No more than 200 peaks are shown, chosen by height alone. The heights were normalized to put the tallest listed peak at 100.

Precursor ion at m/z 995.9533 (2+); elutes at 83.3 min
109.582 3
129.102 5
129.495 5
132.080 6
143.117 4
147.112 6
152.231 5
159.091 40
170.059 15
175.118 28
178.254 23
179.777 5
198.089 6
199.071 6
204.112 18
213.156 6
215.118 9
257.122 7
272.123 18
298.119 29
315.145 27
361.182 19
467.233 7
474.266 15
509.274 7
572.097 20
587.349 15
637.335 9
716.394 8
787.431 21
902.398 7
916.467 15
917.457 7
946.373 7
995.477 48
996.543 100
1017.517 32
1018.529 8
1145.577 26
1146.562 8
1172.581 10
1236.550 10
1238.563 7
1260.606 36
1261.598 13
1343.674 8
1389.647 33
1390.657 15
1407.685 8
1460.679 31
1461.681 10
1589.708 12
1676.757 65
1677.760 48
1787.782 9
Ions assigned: 175.118: y1, 361.182: y3, 474.266: y4, 587.349: y5, 716.394: y6, 787.431: y7, 916.467: y8, 1017.517: y9, 1145.577: y10, 1260.606: y11, 1389.647: y12, 1460.679: y13, 1589.708: y14, 1676.757: y15, 315.145: b2, 1787.782: y16-NH3, 298.119: b2-NH3, 159.091: W immonium, 1018.529: y9 isotope, 1390.657: y12 isotope, 1461.681: y13 isotope, 1677.760: y15 isotope
Peptide call: WQSEAEDQTEAEIIADR
Assignment confidence: very strong, 99%
Alternatives: none
PTMs: none | Theoretical neutral mass: 1989.8916 Da | Precursor mass error: +0.2 ppm | Cleavages seen: 14 of 16 | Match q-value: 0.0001 | Observed mass: 1989.892 Da | Order not shown by the fragments: W1-Q2, A15-D16

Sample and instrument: Protease: trypsin. Fragmentation method: HCD.